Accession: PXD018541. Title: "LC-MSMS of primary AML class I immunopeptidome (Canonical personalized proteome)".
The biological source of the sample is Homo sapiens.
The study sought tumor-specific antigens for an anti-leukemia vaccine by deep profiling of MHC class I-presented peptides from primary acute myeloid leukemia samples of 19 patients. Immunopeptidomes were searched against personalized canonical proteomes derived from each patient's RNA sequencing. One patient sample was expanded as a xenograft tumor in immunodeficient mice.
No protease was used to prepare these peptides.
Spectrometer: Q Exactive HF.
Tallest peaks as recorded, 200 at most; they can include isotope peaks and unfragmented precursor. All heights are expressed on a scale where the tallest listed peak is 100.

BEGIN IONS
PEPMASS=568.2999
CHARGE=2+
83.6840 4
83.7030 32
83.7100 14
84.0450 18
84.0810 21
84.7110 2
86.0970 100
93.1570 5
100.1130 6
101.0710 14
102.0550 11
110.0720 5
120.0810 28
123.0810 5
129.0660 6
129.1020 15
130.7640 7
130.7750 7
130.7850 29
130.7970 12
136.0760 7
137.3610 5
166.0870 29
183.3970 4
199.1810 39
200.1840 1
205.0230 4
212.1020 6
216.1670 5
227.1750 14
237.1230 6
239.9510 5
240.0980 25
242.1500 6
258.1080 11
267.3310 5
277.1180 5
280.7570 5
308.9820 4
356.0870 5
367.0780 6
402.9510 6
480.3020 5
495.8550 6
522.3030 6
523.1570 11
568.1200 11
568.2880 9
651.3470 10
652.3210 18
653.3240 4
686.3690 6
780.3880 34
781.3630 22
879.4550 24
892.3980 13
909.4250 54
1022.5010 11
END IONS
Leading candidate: ILQEQRMAF (prob. 99%)
Share of listed intensity explained: 54%
Cleavages seen: 6 of 8
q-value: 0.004
Source protein: E3 ubiquitin-protein ligase TRIM13 (TRIM13, O60858)
Location: 225-233
Species: Homo sapiens
Order taken from the database: Q5-M7
Fragment annotation:
86.0970: imm. L/I
909.4250: y7
199.1810: a2
166.0870: y1
120.0810: imm. F
240.0980: int(QE-H2O)
781.3630: y6
652.3210: y5
84.0450: imm. E-H2O
227.1750: b2
101.0710: imm. Q
892.3980: y7-NH3
258.1080: int(QE)
102.0550: imm. E
1022.5010: y8
237.1230: y2
242.1500: int(LQ)
653.3240: y5 13C
200.1840: a2 13C